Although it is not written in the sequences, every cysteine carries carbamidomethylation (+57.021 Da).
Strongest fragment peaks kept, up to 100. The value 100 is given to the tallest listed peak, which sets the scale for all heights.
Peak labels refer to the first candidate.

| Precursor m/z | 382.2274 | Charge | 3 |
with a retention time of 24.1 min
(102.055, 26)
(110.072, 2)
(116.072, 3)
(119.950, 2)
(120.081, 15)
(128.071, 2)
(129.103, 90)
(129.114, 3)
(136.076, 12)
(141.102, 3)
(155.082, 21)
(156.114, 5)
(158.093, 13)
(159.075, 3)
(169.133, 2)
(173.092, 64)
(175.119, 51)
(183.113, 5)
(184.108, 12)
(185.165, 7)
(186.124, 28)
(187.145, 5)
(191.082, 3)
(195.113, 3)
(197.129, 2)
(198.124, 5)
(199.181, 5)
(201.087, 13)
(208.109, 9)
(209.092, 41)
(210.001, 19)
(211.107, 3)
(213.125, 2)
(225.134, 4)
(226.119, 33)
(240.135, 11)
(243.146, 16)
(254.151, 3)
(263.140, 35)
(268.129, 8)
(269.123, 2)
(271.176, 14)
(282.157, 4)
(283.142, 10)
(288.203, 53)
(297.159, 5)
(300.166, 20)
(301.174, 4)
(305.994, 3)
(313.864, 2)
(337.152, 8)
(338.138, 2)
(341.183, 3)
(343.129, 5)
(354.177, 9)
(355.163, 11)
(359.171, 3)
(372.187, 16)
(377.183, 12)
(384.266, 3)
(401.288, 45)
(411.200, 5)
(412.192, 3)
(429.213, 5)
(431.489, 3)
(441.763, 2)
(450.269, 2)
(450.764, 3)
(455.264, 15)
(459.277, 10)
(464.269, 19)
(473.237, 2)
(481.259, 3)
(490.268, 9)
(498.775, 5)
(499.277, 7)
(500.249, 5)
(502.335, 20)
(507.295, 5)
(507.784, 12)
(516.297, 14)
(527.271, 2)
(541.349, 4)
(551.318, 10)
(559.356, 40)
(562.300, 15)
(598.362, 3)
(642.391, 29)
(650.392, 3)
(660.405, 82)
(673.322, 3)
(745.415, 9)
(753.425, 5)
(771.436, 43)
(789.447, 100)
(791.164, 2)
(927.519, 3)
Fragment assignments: 175.119 (y1 +R), 288.203 (y2 +I), 401.288 (y3 +L), 502.335 (y4 +T), 559.356 (y5 +G), 660.405 (y6 +T), 789.447 (y7 +E), 459.277 (y8^2 +K), 516.297 (y9^2 +N), 158.093 (y1-17), 271.176 (y2-17), 541.349 (y5-18), 642.391 (y6-18), 771.436 (y7-18), 450.269 (y8-18^2), 450.764 (y8-17^2), 507.295 (y9-18^2), 507.784 (y9-17^2), 211.107 (b2-17), 159.075 (int(TG)), 243.146 (int(NK)), 354.177 (int(NKE-18)), 372.187 (int(NKE)), 473.237 (int(NKET)), 102.055 (E immonium), 129.114 (R immonium)
Possible peptides:
- INKETGTLIR - secure
Modified residues: none; Formula: C49H89N15O16; Intensity explained: 46%; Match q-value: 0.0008; Observed mass: 1143.660 Da

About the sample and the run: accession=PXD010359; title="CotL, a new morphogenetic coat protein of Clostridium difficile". Organism: Clostridioides difficile 630. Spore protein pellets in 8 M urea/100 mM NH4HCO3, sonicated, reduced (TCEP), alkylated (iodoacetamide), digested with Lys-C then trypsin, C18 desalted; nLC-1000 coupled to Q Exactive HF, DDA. Conditions of this sample: strain: 630; material: spores; extract: total spore proteins, urea 8 M. The peptides come from proteins digested with trypsin. Which instrument and fragmentation? Q Exactive HF and HCD.